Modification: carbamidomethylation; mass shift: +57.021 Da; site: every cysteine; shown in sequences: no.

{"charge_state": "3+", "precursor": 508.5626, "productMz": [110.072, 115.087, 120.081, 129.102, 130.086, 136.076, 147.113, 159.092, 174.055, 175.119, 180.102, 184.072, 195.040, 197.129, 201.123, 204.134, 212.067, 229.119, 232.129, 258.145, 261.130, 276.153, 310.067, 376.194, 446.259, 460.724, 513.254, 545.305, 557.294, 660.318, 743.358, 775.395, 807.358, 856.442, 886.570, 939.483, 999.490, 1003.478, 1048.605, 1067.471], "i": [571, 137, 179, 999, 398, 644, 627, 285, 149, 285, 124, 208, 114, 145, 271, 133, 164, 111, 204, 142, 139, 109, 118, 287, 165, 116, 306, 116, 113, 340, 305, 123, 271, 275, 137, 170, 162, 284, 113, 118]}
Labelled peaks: 110.072 = immonium H, 120.081 = immonium F, 175.119 = y(1), 212.067 = b(2)-17, 376.194 = y(3), 460.724 = y(7)(2+), 513.254 = y(4), 660.318 = y(5), 743.358 = y(6)-64, 807.358 = y(6), 856.442 = y(7)-64, 1003.478 = y(8)-64, 1067.471 = y(8)
Top candidate: NNDIM(+15.99)IM(+15.99)FHSNR
Match confidence: confident
Monoisotopic mass: 1522.6657 Da; Explained intensity: 36%; Bond coverage: 7 of 11; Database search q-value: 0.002; Stretches of unproven order: N1-I4, S10-N11

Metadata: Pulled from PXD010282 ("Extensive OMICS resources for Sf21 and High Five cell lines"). The study's record names Spodoptera frugiperda and Trichoplusia ni. Sample conditions: strain: Sf21; material: cells; extract: tryptic peptides, high pH reversed-phase prefractionated; method: MaxQuant Andromeda peak list, HCD FTMS. Digested with trypsin. Fragments with a clear isotope pattern were recalculated as singly charged ions.